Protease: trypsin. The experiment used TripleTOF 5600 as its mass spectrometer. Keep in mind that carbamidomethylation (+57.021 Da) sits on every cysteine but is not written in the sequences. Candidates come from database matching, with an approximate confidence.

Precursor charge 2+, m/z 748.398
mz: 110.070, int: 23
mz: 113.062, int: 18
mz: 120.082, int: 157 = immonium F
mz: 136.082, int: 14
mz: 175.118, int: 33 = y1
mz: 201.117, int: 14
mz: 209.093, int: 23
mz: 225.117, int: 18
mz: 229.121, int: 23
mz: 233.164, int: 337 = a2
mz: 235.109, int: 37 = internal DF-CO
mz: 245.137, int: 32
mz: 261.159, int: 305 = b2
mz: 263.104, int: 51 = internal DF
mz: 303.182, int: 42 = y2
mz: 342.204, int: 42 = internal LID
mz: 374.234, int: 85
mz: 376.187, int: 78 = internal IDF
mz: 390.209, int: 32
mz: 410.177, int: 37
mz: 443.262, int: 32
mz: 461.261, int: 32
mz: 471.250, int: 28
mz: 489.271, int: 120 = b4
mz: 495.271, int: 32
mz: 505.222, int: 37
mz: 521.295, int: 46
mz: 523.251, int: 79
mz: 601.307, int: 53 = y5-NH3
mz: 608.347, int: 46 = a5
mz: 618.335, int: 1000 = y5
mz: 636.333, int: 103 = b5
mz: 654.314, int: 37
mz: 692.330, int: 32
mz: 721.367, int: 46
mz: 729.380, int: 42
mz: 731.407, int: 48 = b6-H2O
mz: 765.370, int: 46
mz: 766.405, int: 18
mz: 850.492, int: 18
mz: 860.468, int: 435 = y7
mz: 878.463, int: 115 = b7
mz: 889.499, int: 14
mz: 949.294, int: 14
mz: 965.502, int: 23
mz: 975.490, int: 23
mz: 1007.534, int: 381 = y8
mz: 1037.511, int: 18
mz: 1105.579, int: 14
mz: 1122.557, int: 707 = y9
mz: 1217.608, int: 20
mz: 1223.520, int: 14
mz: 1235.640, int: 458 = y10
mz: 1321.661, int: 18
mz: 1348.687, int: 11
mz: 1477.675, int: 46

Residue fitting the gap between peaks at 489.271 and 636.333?
Gap: 147.062 | Match: phenylalanine (F) | Residue mass: 147.068

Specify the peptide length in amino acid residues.
It has 12 residues.

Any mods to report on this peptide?
No modification to report.

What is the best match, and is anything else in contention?
FLIDFLEPFAQR - 0.99